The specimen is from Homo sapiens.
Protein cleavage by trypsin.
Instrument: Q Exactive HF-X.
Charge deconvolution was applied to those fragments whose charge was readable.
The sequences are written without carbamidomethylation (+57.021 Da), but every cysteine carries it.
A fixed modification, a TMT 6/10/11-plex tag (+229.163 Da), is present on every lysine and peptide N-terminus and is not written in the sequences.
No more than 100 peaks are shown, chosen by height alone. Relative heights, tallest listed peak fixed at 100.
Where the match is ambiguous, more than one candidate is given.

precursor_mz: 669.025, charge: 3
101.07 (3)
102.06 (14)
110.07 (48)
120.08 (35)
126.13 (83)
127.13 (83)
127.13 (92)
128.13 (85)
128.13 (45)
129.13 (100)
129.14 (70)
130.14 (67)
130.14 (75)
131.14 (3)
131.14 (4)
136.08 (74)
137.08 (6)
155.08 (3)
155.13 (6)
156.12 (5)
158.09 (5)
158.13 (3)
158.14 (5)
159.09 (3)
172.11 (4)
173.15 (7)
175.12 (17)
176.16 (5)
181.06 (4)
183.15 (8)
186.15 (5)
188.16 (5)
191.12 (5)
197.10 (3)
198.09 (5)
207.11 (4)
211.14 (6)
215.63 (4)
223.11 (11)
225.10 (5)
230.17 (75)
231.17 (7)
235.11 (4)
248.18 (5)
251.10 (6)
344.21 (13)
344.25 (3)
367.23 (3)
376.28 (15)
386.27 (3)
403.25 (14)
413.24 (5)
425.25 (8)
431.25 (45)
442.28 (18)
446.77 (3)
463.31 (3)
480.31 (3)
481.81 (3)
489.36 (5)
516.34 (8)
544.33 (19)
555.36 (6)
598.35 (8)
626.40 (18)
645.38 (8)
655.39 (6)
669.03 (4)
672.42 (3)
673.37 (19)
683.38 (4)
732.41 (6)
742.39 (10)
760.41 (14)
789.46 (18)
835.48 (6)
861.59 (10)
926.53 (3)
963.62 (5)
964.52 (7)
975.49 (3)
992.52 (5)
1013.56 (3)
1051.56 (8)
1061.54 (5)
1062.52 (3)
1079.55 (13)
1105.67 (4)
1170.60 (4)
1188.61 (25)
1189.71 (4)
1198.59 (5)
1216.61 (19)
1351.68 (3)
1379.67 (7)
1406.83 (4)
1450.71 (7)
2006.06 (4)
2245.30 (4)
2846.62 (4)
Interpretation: RQWYESHYALPLGR
Conf.: 99%
Calculated monoisotopic mass: 2004.0533 Da; Matched intensity: 74%; Neutral mass: 2004.053 Da; Termini: one end was not made by the enzyme; Stretches of unproven order: Q2-E5, P11-G13
Explained peaks:
mz,ion
101.07,Imm-Q
102.06,Imm-E
110.07,Imm-H
126.13,reporter
127.13,reporter
127.13,reporter
128.13,reporter
128.13,reporter
129.13,reporter
129.14,reporter
130.14,reporter
130.14,reporter
131.14,reporter
131.14,reporter
136.08,Imm-Y
137.08,Imm-Y+i
158.09,y1-NH3
159.09,Imm-W
175.12,y1
230.17,whole tag
231.17,whole tag+i
386.27,b1
425.25,y4-NH3
442.28,y4
555.36,y5
626.40,y6
669.03,p(3+)
672.42,a3
683.38,b3-NH3
789.46,y7
926.53,y8
964.52,a5
975.49,b5-NH3
992.52,b5
1013.56,y9
1051.56,a6
1061.54,b6-H2O
1062.52,b6-NH3
1079.55,b6
1188.61,a7
1198.59,b7-H2O
1216.61,b7
1351.68,a8
1379.67,b8
1450.71,b9